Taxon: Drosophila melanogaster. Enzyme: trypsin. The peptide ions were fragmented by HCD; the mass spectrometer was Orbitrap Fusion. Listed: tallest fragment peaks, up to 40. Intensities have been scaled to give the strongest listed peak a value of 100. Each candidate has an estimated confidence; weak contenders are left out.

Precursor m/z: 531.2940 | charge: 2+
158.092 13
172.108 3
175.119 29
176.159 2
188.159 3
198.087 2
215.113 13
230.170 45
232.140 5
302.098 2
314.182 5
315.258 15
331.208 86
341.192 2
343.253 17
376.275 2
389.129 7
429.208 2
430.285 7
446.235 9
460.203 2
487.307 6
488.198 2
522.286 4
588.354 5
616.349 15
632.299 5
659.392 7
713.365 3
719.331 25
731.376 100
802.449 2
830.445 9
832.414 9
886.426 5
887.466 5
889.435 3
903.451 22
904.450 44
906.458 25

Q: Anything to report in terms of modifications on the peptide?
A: Yes, it has a TMT 6/10/11-plex tag on the N-terminus.

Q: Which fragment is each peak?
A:
| m/z | ion |
|---|---|
| 175.12 | y1+ +R |
| 232.14 | y2+ +G |
| 331.21 | y3+ +V |
| 446.24 | y4+ +D |
| 632.30 | y6+ +GE |
| 719.33 | y7+ +S |
| 343.25 | b1+ +[+229.1629]-I |
| 430.29 | b2+ +S |
| 487.31 | b3+ +G |
| 616.35 | b4+ +E |
| 731.38 | b5+ +D |
| 830.45 | b6+ +V |
| 887.47 | b7+ +G |
| 158.09 | y1-NH3+ |
| 215.11 | y2-NH3+ |
| 314.18 | y3-NH3+ |
| 429.21 | y4-NH3+ |
| 713.37 | b5-H2O+ |
| 315.26 | a1+ |
| 588.35 | a4+ |
| 802.45 | a6+ |
| 522.29 | precursor-H2O++ |
| 302.10 | GED internal |
| 389.13 | SGED internal |
| 230.17 | tag ion |

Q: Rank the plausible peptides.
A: [+229.1629]-ISGEDVGR
Assignment confidence: 99%